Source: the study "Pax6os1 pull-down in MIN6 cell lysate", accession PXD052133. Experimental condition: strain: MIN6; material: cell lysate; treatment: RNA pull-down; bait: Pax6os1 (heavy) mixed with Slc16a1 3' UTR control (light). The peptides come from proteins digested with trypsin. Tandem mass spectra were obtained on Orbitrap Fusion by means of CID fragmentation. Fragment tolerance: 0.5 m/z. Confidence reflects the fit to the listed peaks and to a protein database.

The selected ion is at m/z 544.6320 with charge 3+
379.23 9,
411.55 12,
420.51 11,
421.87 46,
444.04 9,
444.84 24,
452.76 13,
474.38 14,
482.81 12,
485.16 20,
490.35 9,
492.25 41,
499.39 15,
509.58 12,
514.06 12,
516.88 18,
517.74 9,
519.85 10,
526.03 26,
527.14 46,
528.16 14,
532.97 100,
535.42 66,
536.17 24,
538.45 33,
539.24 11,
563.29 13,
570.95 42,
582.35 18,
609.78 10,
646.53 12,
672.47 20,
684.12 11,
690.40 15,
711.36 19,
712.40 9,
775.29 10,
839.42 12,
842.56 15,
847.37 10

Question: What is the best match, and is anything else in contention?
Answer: EK[+8.0142]LLATEQEDAAVAK[+8.0142] 99%

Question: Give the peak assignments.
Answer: {"y6": 582.35, "y7": 711.36, "y8": 839.42, "y8++": 420.51, "y10++": 535.42, "y11++": 570.95, "y13++": 684.12, "b3": 379.23, "b4": 492.25, "b5": 563.29, "b9++": 526.03, "b9-H2O++": 516.88, "y7 isotope": 712.40}

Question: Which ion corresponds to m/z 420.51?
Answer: Peak at m/z 420.51, assigned y8++: the last 8 residues (QEDAAVAK), charge 2+.